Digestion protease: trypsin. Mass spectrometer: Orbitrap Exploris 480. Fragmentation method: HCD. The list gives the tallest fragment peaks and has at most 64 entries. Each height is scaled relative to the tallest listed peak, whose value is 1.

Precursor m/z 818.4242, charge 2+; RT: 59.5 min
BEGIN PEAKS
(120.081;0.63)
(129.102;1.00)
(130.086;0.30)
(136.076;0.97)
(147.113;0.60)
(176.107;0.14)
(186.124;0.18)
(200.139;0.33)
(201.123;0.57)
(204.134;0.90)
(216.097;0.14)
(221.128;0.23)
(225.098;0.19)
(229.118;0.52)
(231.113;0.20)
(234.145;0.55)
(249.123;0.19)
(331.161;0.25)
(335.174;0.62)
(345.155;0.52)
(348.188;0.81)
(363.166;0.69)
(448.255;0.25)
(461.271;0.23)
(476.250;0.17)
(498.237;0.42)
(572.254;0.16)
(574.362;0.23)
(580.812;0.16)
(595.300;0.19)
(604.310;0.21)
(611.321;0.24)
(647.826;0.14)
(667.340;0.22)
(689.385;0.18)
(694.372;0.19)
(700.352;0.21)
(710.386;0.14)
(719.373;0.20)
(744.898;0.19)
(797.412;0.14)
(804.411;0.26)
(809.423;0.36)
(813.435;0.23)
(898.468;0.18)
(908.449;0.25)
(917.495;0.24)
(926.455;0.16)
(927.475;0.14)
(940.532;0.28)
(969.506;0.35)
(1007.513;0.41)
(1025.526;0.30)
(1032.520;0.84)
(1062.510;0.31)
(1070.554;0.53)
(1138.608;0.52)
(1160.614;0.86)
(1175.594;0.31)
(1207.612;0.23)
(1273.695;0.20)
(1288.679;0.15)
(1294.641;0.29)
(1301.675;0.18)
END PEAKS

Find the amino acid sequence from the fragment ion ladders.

The precursor has m/z 818.4242 and charge 2+, which gives a neutral mass of 1634.834 Da.

With water plus a proton (19.018) as the starting point, the y ladder from the C-terminus reads:
y1 147.113: +128.095 = K
y2 204.134: +57.021 = G
y3 335.174: +131.040 = M
y4 498.237: +163.063 = Y
y5 611.321: +113.084 = L/I
y6 710.386: +99.065 = V
y8 898.468: +188.082 = a gap, perhaps S + T
y9 969.506: +71.038 = A
y10 1070.554: +101.048 = T
y11 1207.612: +137.058 = H
y12 1294.641: +87.029 = S
Last y ion to whole peptide (MH+): 341.20 = an unassigned stretch

b ions: N-terminus first, starting mass one proton (1.007):
b2 229.118: +228.111 = a gap, perhaps D + L/I, or E + V, or M + P
b? 667.340: +438.222 = an unassigned stretch
b? 926.455: +259.115 = a gap, perhaps C(+57.02) + V, or M + Q
b? 1025.526: +99.071 = V
b? 1138.608: +113.082 = L/I
b? 1301.675: +163.067 = Y
Remainder from the last b ion to MH+ minus water: 316.16 = an unassigned stretch

The complement of y 1294.641 lies 113.09 from b 229.118: L/I

These singly charged ions give only part of the sequence: {228.111}LSHTA{188.082}VLYMGK. L = Leu or Ile.

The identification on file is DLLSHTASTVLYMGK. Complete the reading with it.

228.111 = DL (calculated 228.111)
188.082 = ST (calculated 188.080)
Whole peptide: calculated 1634.834 Da, measured 1634.834.

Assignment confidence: firm, 99%
Fragment assignments: y1-H2O+ at 129.10, y1-NH3+ at 130.09, immonium Y at 136.08, y1+ at 147.11, y2-H2O+ at 186.12, a2+ at 201.12, y2+ at 204.13, internal SH at 225.10, b2+ at 229.12, y3+ at 335.17, y9-H2O++ at 476.25, y4+ at 498.24, y11-H2O++ at 595.30, y11++ at 604.31, y5+ at 611.32, y12++ at 647.83, b6+ at 667.34, y6+ at 710.39, prec-H2O++ at 809.42, y8+ at 898.47, b9-H2O+ at 908.45, b9+ at 926.46, y9+ at 969.51, b10-H2O+ at 1007.51, b10+ at 1025.53, y10+ at 1070.55, b11+ at 1138.61, y11+ at 1207.61, y12+ at 1294.64, b12+ at 1301.68